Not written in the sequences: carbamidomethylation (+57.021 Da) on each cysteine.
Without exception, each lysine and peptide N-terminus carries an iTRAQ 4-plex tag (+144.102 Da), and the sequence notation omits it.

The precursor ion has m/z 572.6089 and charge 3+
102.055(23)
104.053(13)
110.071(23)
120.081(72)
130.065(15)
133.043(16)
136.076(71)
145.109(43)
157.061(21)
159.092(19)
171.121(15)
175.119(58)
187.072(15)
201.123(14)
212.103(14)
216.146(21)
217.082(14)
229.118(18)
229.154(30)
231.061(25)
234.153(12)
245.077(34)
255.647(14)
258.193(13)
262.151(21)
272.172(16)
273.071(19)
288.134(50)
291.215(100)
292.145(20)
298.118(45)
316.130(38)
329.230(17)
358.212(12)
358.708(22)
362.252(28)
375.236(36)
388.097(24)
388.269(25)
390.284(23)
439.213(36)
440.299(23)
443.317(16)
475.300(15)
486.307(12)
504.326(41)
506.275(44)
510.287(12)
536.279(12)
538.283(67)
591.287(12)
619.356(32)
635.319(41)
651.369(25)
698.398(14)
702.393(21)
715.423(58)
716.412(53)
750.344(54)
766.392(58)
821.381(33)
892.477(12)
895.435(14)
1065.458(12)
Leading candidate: M[Oxidation]FVLDEADEMLSR
Confidence: 99%
Bond coverage: 12 of 12
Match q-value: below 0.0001
Assignments: immonium F (120.081) | b3 (538.283) | y1 (175.119) | b5 (766.392) | y6 (750.344) | y4 (506.275) | cleaved tag (145.109) | y5 (635.319) | y3 (375.236) | b2 (439.213) | y7 (821.381) | b4 (651.369) | immonium E (102.055) | b5-CH4SO (702.393) | y2 (262.151) | b1 (292.145) | b6 (895.435) | immonium M (104.053) | a3 (510.287) | y3-NH3 (358.212) | y9 (1065.458)

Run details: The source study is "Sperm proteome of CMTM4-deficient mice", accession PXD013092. The sample was obtained from Mus musculus. Experimental condition: material: sperm; itraq mix: Cmtm4 knockout and wild type. The enzyme used for digestion was trypsin. Analysis was carried out on Q Exactive.